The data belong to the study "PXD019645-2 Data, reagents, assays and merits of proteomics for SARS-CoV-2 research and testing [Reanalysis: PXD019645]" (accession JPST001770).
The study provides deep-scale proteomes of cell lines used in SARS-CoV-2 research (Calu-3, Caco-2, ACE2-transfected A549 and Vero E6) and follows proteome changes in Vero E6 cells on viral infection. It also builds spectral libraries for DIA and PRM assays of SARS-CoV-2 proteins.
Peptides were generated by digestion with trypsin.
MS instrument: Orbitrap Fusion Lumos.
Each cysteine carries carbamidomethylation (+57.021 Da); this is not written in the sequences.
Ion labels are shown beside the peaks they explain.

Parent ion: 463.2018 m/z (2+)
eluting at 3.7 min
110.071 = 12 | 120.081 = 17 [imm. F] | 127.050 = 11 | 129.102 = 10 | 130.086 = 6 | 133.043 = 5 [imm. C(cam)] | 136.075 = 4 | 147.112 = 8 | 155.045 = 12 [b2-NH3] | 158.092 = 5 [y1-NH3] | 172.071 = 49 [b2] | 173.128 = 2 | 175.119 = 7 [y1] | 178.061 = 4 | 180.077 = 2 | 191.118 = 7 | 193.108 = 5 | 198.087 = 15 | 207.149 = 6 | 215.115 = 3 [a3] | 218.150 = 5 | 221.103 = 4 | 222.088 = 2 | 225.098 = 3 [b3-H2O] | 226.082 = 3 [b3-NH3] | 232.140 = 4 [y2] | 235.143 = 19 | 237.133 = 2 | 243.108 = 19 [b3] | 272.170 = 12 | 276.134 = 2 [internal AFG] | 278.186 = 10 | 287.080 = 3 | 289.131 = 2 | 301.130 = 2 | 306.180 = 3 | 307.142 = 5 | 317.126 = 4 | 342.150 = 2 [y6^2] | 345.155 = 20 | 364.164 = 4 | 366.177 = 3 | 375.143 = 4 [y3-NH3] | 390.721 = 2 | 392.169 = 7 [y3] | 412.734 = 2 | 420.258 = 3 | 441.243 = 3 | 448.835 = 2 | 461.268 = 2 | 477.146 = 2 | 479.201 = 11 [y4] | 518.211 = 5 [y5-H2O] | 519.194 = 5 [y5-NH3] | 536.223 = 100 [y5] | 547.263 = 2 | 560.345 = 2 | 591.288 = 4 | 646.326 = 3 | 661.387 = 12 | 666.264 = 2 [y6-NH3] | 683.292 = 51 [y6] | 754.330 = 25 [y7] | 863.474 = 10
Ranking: {"GNAFGSCGR": "99%"}
PTMs: only the fixed ones | Theoretical neutral mass: 924.3872 Da | Bond coverage: 7 of 8 | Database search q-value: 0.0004 | Neutral mass: 924.389 Da | Residues the ladder does not order: G1-N2